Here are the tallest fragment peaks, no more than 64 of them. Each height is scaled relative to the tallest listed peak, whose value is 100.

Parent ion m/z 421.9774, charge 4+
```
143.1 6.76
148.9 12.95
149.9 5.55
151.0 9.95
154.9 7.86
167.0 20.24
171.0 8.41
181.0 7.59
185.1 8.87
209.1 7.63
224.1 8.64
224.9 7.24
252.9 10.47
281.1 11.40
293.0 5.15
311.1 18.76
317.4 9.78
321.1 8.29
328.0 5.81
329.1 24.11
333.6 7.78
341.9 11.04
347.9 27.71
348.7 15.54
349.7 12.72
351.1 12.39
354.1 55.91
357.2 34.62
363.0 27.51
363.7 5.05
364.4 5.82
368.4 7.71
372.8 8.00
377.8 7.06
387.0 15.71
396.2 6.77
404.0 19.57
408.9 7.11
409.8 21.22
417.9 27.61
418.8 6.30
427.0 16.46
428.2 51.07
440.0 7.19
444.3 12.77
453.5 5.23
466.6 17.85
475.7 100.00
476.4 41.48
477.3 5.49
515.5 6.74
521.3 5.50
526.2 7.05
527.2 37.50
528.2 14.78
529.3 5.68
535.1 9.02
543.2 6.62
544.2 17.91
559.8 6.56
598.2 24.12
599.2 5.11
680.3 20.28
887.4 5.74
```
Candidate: R(+10)R(+10)VEHHDHAVVSGR(+10)
Certainty: 0.99
Modifications: a heavy SILAC label on R1, a heavy SILAC label on R2 and a heavy SILAC label on R14
Intensity explained: 40%
Taxon: Homo sapiens
Observed mass: 1683.880 Da
Peak identities:
y1: 185.1
y3: 329.1
y4: 428.2
y5: 527.2
y6: 598.2
y7^2: 368.4
b4^2: 281.1
b7^2: 475.7
b9^3: 387.0
y2-18: 224.1
y3-18: 311.1
b4-18: 543.2
b5-18: 680.3
y1-18 or b2^2: 167.0
b8^2 or b4-17: 544.2
y5 iso1: 528.2
y6 iso1: 599.2

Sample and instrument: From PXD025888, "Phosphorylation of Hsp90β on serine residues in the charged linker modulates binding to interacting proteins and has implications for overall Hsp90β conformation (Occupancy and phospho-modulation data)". The material is from Homo sapiens. The peptides were measured on Orbitrap Fusion. Low-resolution MS/MS; allow 0.5 m/z on fragment masses.